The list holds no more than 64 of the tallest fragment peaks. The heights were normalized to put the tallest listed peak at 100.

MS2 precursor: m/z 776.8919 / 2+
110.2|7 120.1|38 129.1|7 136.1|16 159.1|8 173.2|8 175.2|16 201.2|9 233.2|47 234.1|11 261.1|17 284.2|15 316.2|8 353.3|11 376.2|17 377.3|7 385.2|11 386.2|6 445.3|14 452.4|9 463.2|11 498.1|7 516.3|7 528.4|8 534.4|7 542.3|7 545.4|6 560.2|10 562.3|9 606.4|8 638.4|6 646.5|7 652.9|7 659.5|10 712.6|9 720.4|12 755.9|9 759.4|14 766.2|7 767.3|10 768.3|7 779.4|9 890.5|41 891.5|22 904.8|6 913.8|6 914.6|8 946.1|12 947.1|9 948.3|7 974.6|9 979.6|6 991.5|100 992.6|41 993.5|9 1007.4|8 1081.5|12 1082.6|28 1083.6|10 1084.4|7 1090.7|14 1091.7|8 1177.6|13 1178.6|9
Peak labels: y1 +R = 175.2 | y3 +AM = 377.3 | y5 +TQ = 606.4 | y6 +N = 720.4 | y8 +IG = 890.5 | y9 +T = 991.5 | y10 +V = 1090.7 | y11 +S = 1177.6 | b2 +FL = 261.1 | b3 +D = 376.2 | b4 +S = 463.2 | b5 +V = 562.3 | y7-18 = 759.4 | y9-17 = 974.6 | b4-18 = 445.3 | a2 = 233.2 | a5 = 534.4 | y8 isotope = 891.5 | y9 isotope = 992.6 | y10 isotope = 1091.7 | y11 isotope = 1178.6
Shortlist: {"FLDSVTIGNTQAMR": "confident, 99%"}
Modified residues: none | Explained intensity: 51% | Backbone bonds with an ion: 9 of 13 | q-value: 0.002 | Neutral mass: 1551.769 Da | Specificity: one end was not made by the enzyme | Order not fixed by the main ion series: F1-L2, I7-G8, T10-Q11, A12-M13

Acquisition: Proteins were cut into peptides with trypsin. MS2 spectra: HCD, acquired on Orbitrap Fusion. Low-resolution MS/MS; allow 0.5 m/z on fragment masses.